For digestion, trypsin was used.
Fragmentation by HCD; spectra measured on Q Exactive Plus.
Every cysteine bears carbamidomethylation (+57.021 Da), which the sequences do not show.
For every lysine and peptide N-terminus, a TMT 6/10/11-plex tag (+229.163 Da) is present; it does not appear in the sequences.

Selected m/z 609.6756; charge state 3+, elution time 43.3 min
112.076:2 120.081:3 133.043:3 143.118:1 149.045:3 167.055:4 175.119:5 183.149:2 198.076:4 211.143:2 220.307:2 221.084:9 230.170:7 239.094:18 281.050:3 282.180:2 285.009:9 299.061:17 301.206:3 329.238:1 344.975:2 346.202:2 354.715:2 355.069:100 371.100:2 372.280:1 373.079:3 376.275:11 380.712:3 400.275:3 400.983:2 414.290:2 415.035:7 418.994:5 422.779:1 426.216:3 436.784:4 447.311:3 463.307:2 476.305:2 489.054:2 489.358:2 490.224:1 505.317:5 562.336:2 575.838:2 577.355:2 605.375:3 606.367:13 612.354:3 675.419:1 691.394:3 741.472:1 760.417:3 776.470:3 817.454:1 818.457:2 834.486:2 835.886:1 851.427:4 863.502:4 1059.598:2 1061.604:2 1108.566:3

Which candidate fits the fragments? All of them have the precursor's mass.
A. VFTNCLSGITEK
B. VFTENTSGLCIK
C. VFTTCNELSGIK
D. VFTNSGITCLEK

A
Totals of matched b and y ions: 11 for A, 5 for B, 5 for C and 6 for D.

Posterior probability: 99%
Labelled peaks: 120.081 [F immonium], 133.043 [C(cam) immonium], 230.170 [whole tag], 329.238 [b1], 376.275 [y1], 476.305 [b2], 505.317 [y2], 577.355 [b3], 606.367 [y3], 691.394 [b4], 776.470 [y5], 851.427 [b5], 863.502 [y6], 1108.566 [b8]